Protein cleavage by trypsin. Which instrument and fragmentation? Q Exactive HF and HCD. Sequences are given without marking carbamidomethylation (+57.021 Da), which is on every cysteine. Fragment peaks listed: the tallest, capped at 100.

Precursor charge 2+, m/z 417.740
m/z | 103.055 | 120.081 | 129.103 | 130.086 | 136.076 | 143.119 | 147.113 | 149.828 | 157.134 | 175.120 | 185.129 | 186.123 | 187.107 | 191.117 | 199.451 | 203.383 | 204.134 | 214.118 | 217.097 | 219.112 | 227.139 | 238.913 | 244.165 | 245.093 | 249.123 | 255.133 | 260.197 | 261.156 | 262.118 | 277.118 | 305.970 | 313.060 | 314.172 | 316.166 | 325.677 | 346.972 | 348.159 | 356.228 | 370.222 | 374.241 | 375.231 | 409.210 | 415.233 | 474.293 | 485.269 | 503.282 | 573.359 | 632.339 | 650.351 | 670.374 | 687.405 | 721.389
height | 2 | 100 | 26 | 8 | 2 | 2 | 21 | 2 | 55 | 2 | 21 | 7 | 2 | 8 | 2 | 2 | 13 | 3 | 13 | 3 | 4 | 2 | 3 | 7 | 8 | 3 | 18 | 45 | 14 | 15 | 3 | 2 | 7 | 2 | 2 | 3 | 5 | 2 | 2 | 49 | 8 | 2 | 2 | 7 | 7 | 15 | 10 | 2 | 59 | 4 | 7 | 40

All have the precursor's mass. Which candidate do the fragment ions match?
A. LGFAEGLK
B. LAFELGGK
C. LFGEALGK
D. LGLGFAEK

B, LAFELGGK. Matching b and y ions: 3 for A, 9 for B, 4 for C and 2 for D.

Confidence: 99%
Peak identities:
imm. F: 120.081
y1-H2O+: 129.103
y1-NH3+: 130.086
y1+: 147.113
a2+: 157.134
b2+: 185.129
y2-H2O+: 186.123
y2-NH3+: 187.107
internal-AF-CO: 191.117
y2+: 204.134
internal-AF: 219.112
internal-FE-CO: 249.123
y3+: 261.156
internal-FE: 277.118
y6++: 325.677
internal-AFE: 348.159
y4-H2O+: 356.228
y4+: 374.241
y5-H2O+: 485.269
y5+: 503.282
y6-H2O+: 632.339
y6+: 650.351
y7+: 721.389